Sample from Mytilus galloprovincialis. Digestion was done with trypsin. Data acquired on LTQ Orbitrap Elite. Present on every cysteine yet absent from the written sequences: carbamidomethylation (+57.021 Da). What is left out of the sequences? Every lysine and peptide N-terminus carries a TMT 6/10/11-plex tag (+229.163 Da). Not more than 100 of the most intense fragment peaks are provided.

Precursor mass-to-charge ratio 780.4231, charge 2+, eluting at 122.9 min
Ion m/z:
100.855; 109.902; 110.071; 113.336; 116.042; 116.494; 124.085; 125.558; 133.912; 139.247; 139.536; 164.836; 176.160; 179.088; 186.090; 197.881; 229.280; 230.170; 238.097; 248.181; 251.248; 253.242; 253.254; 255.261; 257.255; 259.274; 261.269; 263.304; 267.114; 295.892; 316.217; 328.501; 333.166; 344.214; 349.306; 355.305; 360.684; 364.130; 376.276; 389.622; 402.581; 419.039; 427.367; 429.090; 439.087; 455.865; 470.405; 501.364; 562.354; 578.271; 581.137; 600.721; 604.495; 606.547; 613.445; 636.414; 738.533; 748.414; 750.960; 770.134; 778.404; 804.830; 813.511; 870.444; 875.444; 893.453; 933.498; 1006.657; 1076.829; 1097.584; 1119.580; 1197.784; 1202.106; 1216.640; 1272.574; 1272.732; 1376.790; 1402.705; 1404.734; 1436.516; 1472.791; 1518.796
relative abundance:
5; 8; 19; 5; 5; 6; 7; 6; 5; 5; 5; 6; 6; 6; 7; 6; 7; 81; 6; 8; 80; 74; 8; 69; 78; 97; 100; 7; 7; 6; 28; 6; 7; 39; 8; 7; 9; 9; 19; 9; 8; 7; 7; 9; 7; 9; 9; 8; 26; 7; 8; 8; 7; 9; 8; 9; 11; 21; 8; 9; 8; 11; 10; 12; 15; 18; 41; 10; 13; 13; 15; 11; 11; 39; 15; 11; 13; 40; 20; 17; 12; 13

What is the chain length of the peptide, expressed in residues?
9 amino acid residues.

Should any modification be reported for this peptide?
None.

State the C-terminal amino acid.
Residue: lysine (K).

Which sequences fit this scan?
NPWGQGEWK
Reliability: 0.99
Also possible: none close

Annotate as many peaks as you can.
- 376.28: y1
- 562.35: y2
- 748.41: y4
- 933.50: y6
- 1119.58: y7
- 1216.64: y8
- 344.21: b1
- 316.22: a1
- 230.17: cleaved tag